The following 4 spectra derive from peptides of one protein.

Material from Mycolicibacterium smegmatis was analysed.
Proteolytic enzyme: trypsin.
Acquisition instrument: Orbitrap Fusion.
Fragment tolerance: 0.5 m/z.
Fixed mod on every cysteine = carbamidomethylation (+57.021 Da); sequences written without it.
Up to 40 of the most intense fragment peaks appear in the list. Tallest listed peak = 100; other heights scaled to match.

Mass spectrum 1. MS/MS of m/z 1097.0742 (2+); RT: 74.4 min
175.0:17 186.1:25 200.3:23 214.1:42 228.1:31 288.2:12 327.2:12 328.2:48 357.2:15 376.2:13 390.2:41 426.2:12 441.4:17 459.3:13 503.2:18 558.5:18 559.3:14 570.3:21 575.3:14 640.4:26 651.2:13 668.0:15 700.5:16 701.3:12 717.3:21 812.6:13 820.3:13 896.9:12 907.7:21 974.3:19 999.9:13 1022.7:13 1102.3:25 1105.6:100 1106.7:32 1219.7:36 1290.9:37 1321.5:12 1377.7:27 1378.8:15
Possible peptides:
1. NVNLEFVSANPTGPIHIGGTR	almost certain
Peak annotations:
175.0  y1
390.2  y4
503.2  y5
640.4  y6
907.7  y9
1105.6  y11
1219.7  y12
1290.9  y13
1377.7  y14
812.6  y16^2+
214.1  b2
328.2  b3
441.4  b4
570.3  b5
717.3  b6
974.3  b9
186.1  a2
1106.7  y11 13C
1378.8  y14 13C

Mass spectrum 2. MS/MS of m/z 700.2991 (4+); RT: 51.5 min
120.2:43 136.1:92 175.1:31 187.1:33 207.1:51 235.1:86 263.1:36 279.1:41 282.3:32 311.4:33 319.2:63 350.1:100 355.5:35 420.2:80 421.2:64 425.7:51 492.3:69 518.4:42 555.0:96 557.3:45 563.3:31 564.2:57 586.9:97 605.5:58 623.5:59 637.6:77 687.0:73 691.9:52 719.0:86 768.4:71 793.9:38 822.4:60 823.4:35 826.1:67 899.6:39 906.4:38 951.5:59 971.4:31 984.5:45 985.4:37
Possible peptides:
1. QSLHDFGTDFDVYTHEDSM[Oxidation]HTSGR	almost certain
Peak annotations:
175.1  y1
319.2  y3
420.2  y4
557.3  y5
906.4  y8
719.0  y12^2+
768.4  y13^2+
826.1  y14^2+
899.6  y15^2+
793.9  b20^3+
120.2  immonium F
136.1  immonium Y

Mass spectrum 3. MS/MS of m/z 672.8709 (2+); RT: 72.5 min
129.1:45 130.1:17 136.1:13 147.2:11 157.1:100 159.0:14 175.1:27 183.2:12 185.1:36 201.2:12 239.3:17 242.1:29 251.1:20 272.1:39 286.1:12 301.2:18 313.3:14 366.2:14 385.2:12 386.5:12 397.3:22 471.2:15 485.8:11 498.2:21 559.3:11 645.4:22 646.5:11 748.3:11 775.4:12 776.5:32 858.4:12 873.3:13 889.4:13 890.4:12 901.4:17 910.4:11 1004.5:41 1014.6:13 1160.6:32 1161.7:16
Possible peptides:
1. AIGVDLMFTHIK	almost certain
Peak annotations:
147.2  y1
397.3  y3
498.2  y4
645.4  y5
776.5  y6
889.4  y7
1004.5  y8
1160.6  y10
185.1  b2
242.1  b3
129.1  y1-H2O
157.1  a2
313.3  a4
646.5  y5 13C
1161.7  y10 13C

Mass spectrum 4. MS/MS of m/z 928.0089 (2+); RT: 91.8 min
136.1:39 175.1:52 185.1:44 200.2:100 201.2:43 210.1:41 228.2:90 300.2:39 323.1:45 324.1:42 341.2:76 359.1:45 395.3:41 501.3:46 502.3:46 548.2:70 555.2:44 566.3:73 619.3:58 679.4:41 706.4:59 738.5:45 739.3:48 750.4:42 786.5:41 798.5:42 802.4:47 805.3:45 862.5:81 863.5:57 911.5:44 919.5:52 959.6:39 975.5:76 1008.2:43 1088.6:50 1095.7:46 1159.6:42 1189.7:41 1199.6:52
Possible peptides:
1. QVIANGLAILGVSAPERM[Oxidation]	almost certain
Peak annotations:
548.2  y4
619.3  y5
706.4  y6
805.3  y7
862.5  y8
975.5  y9
1088.6  y10
1159.6  y11
228.2  b2
341.2  b3
210.1  b2-H2O
395.3  b4-NH3
566.3  b6-NH3
679.4  b7-NH3
200.2  a2
863.5  y8 13C

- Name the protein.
  Arginine--tRNA ligase (argS, Q9X5M0).

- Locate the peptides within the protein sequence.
  NVNLEFVSANPTGPIHIGGTR (122-142), AIGVDLMFTHIK (228-239), QSLHDFGTDFDVYTHEDSMHTSGR (240-263), QVIANGLAILGVSAPERM (533-550).

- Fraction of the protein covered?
  75 out of 550 residues (14%).